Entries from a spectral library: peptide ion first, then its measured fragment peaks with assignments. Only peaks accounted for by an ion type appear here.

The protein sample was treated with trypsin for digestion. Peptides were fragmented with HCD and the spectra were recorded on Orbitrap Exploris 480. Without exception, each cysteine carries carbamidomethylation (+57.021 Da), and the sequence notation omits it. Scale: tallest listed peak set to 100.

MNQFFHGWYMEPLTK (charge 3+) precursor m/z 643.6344
110.07 39 immonium H
120.08 19 immonium F
129.10 24 y1-H2O
130.09 15 y1-NH3
136.08 32 immonium Y
147.11 25 y1
159.09 11 immonium W
183.15 13 internal-PL-CO
211.14 13 internal-PL
229.06 19 b2-NH3
230.15 14 y2-H2O
243.11 22 internal-NQ
246.09 26 b2
248.16 58 y2
285.13 13 internal-FH
312.19 17 internal-PLT
390.18 14 internal-NQF
440.29 9 y4-H2O
458.30 100 y4
569.33 16 y5-H2O
587.34 17 y5
631.30 27 y10^2
718.38 34 y6
778.37 13 y12^2
833.40 8 y13-H2O^2
833.89 18 y13-NH3^2
881.44 33 y7
890.91 9 y14-NH3^2
899.42 25 y14^2
1067.52 14 y8
1124.54 52 y9
1261.60 21 y10
1408.66 9 y11
Chance of being right: 99%

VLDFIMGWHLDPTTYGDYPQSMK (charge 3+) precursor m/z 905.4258
110.07 10 immonium H
120.08 14 immonium F
136.08 18 immonium Y
185.16 100 a2
213.16 40 b2
235.11 10 internal-DF-CO
263.10 13 internal-DF
313.15 9 internal-PQS
328.19 60 b3
365.18 20 y3
366.18 14 internal-HLD
376.19 25 internal-LDF
381.17 11 internal-GWH
447.26 16 a4
475.25 19 b4
590.30 63 y5
753.36 43 y6
868.38 12 y7
876.90 11 y15^2
925.41 41 y8
998.45 10 y17^2
1063.97 15 y18^2
1088.47 25 y9
1120.51 9 y19^2
1121.01 15 y19^2 M+1
1189.52 15 y10
1251.55 20 y21^2
1252.06 35 y21^2 M+1
1327.65 15 b11
1387.62 53 y12
1502.64 25 y13
1615.73 10 y14
1616.74 11 y14 M+1
Chance of being right: 99%

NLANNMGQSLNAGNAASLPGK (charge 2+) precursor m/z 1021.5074
129.10 6 y1-H2O
147.11 6 y1
200.14 14 a2
204.13 9 y2
228.13 19 b2
229.09 4 internal-NN
283.18 5 y3-H2O
299.17 10 b3
301.19 100 y3
385.22 12 a4
413.21 4 b4
414.27 10 y4
501.30 11 y5
510.23 6 b5-NH3
527.26 6 b5
572.34 8 y6
641.27 7 b6-NH3
643.38 6 y7
658.30 7 b6
814.44 13 y9
826.35 4 b8-NH3
885.48 10 y10
913.39 4 b9-NH3
999.52 18 y11
1112.61 8 y12
1199.64 18 y13
1367.70 4 y15-NH3
1384.72 23 y15
1515.75 7 y16
1629.80 5 y17
1743.84 4 y18
Chance of being right: 99%